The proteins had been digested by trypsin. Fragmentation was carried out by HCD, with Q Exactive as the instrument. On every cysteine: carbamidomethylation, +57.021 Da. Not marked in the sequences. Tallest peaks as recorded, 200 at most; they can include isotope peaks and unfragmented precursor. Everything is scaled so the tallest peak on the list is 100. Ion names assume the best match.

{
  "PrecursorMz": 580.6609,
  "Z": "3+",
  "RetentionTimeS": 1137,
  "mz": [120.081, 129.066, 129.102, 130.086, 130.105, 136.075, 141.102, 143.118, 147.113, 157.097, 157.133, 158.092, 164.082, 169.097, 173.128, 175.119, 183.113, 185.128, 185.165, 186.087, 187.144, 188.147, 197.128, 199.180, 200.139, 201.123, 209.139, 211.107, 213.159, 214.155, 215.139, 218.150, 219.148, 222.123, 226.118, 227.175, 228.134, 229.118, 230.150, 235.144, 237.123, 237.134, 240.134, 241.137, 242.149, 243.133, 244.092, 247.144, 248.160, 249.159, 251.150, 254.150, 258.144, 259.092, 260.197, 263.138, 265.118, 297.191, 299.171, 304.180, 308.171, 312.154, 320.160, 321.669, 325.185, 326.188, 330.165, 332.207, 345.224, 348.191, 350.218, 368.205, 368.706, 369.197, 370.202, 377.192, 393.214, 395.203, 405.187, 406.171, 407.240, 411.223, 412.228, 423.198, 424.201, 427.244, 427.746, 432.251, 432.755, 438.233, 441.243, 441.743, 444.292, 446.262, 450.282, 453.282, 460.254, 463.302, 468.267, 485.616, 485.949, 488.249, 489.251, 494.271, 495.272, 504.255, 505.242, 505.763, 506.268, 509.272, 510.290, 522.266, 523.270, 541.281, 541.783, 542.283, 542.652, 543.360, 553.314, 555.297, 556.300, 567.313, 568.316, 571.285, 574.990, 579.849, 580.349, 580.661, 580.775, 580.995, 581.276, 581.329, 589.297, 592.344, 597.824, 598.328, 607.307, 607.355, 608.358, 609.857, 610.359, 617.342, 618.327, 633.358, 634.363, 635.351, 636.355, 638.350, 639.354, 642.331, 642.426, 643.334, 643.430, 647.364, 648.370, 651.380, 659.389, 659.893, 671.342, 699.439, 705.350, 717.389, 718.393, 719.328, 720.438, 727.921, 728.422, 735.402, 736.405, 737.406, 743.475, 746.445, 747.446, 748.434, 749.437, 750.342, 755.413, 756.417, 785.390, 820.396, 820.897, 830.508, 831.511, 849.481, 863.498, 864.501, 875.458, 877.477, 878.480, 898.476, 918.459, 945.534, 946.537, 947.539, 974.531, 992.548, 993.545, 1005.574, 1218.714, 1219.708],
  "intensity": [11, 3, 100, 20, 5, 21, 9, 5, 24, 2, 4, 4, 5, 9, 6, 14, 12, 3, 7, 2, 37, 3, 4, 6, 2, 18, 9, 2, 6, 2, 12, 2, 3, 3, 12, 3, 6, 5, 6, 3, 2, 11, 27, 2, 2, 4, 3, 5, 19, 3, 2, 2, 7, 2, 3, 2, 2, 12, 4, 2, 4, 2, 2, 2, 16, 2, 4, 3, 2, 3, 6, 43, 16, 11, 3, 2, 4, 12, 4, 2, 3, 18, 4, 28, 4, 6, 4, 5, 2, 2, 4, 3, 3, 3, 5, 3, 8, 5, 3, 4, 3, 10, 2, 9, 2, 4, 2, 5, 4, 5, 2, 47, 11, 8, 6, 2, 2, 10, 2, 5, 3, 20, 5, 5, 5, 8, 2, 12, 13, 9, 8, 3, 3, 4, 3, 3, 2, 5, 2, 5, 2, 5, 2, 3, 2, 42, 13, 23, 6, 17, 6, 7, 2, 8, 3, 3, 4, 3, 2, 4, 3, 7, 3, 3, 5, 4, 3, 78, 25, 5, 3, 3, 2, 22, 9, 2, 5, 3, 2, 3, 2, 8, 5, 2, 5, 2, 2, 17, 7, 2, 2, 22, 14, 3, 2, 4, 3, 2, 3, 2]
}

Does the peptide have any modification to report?
Yes, deamidation on N1.

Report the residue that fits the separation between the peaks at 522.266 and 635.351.
The interval measures 113.085 and matches leucine or isoleucine (L/I), residue mass 113.084.

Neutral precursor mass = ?
It comes to 1738.961 Da, via (m/z − 1.00728) × 3.

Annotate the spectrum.
129.066 int(AG), 129.102 y1-H2O, 130.086 y1-NH3, 130.105 y1-H2O 13C, 136.075 immonium Y, 141.102 int(PA-CO), 147.113 y1, 157.097 int(GV), 169.097 int(PA), 185.165 int(VL-CO), 199.180 int(LI-CO), 209.139 int(HV-CO), 213.159 int(VL), 215.139 int(IE-CO), 226.118 int(PAG), 227.175 int(LI), 228.134 int(AGV), 230.150 y2-H2O, 235.144 int(VY-CO), 237.123 int(YT-CO), 237.134 int(HV), 243.133 int(IE), 248.160 y2, 251.150 int(LH), 258.144 a3, 263.138 int(VY), 265.118 int(YT), 297.191 int(KPA), 308.171 int(GLH), 320.160 int(GVY), 325.185 int(PAGV), 326.188 int(PAGV) 13C, 350.218 int(LHV), 368.205 y7^2, 368.706 y7^2 13C, 393.214 y3-H2O, 395.203 a4, 405.187 b4-H2O, 406.171 b4-NH3, 407.240 int(GLHV), 411.223 y3, 412.228 y3 13C, 423.198 b4, 424.201 b4 13C, 432.251 y8^2, 432.755 y8^2 13C, 463.302 int(LHVL), 485.616 y13^3, 485.949 y13^3 13C, 488.249 int(PAGVY), 489.251 int(PAGVY) 13C, 494.271 a5, 495.272 a5 13C, 504.255 b5-H2O, 505.242 b5-NH3, 510.290 y4, 522.266 b5, 523.270 b5 13C, 553.314 y10^2, 567.313 y5, 568.316 y5 13C, 574.990 precursor-NH3^3, 580.661 precursor^3, 580.995 precursor^3 13C, 581.329 precursor^3 13C2, 589.297 int(PAGVYT), 607.355 a6, 608.358 a6 13C, 609.857 y11^2, 610.359 y11^2 13C, 617.342 b6-H2O, 618.327 b6-NH3, 635.351 b6, 636.355 b6 13C, 638.350 y6, 639.354 y6 13C, 659.389 y12^2, 659.893 y12^2 13C, 717.389 y7-H2O, 718.393 y7-H2O 13C, 720.438 a7, 727.921 y13^2, 728.422 y13^2 13C, 735.402 y7, 736.405 y7 13C, 737.406 y7 13C2, 748.434 b7, 749.437 b7 13C, 849.481 a8, 863.498 y8, 864.501 y8 13C, 877.477 b8, 878.480 b8 13C, 974.531 y9-H2O, 992.548 y9, 993.545 y9 13C, 1005.574 b9, 1218.714 y11, 1219.708 y11 13C

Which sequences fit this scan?
N[+0.9840]GLHVLIEKPAGVYTK
Estimated confidence: almost certain, 99%